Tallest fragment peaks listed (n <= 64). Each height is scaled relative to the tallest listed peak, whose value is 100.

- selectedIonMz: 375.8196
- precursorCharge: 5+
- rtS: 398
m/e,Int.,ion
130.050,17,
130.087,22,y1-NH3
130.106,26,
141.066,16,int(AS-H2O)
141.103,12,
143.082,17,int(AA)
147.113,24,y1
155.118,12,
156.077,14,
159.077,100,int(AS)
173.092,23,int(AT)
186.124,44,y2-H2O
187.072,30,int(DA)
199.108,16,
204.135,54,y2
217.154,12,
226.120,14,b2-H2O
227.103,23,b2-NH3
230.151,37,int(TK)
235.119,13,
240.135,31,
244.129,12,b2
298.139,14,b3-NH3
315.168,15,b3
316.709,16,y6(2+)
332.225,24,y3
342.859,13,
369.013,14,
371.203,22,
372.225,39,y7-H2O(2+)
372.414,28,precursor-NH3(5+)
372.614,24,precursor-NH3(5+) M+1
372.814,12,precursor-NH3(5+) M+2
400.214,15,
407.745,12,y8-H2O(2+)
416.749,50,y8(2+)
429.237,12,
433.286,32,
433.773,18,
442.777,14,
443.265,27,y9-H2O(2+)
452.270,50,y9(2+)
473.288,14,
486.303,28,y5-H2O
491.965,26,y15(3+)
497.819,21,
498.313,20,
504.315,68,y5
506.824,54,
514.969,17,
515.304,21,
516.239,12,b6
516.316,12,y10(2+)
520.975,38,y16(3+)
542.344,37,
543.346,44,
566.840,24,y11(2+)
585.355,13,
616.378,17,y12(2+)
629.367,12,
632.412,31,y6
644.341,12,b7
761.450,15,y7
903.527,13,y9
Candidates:
1. KDASGGKVTKAAEKATKGK [very high]
Precursor error: +1.6 ppm
Bonds covered: 15 of 18
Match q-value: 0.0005
Source protein: Elongation factor 1-alpha (HERILL_LOCUS476, A0A411NQB1)
Species: Hermetia illucens

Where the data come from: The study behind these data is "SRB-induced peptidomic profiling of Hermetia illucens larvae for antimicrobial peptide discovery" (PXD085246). Source species: Hermetia illucens. Sample conditions: material: whole larvae; time: fifth-instar larvae, 24 h after challenge; treatment: untreated control; extract: 8 M urea lysate, ultrafiltration filtrate (peptides). The peptides were measured without protease digestion. The fragmentation method was HCD, and the measurements were made on Q Exactive HF-X.